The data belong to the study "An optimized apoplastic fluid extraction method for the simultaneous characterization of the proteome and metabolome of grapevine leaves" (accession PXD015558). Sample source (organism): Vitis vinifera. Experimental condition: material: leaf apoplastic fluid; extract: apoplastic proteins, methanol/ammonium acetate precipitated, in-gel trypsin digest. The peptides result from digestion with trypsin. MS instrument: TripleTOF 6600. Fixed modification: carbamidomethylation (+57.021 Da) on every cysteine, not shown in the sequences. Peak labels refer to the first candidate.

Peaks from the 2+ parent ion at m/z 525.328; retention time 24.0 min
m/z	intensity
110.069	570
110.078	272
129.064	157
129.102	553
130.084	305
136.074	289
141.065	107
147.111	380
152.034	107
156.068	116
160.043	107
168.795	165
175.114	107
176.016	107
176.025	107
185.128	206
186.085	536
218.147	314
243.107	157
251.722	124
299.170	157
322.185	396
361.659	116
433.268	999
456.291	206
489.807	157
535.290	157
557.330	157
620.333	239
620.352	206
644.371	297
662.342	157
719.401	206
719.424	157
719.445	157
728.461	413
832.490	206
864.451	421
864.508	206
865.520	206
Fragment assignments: 147.111 -> y(1), 218.147 -> y(2), 728.461 -> y(7), 865.520 -> y(8), 433.268 -> y(8)(2+), 489.807 -> y(9)(2+), 185.128 -> b(2), 322.185 -> b(3), 620.352 -> b(6), 719.424 -> b(7), 832.490 -> b(8), 129.102 -> y(1)-18, 130.084 -> y(1)-17, 186.085 -> internal-NA, 299.170 -> internal-NAL, 110.069 -> immonium H
First choice: ALHNALVLAK 0.99
Modifications: none | Calculated mass: 1048.6393 Da | Matched intensity: 58% | Residues the ladder does not order: N4-L6